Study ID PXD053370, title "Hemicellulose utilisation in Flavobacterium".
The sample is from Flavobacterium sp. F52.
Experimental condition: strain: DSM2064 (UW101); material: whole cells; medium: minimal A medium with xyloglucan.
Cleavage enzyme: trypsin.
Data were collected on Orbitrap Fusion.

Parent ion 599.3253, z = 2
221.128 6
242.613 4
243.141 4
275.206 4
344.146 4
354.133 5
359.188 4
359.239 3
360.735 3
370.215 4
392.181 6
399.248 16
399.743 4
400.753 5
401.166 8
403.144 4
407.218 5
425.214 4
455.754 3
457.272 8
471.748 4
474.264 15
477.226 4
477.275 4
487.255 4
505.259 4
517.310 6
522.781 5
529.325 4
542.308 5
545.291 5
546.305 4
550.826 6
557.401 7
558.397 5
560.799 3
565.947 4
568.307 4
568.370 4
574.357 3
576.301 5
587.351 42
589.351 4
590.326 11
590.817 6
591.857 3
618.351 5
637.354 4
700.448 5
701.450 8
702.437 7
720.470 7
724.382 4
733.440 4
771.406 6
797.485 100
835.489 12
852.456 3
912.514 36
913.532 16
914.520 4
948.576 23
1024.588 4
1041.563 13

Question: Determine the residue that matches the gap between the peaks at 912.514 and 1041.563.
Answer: The match is glutamate (E): gap 129.049, residue mass 129.043.

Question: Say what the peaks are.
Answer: 359.239 [y3+]; 474.264 [y4+]; 587.351 [y5+]; 797.485 [y7+]; 399.248 [y7++]; 912.514 [y8+]; 1041.563 [y9+]; 401.166 [b4+]; 724.382 [b7+]; 590.326 [parent-H2O++]; 590.817 [parent-NH3++]; 344.146 [int(VED)]

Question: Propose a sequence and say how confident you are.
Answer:
1. GVEDPILDIAR (99%)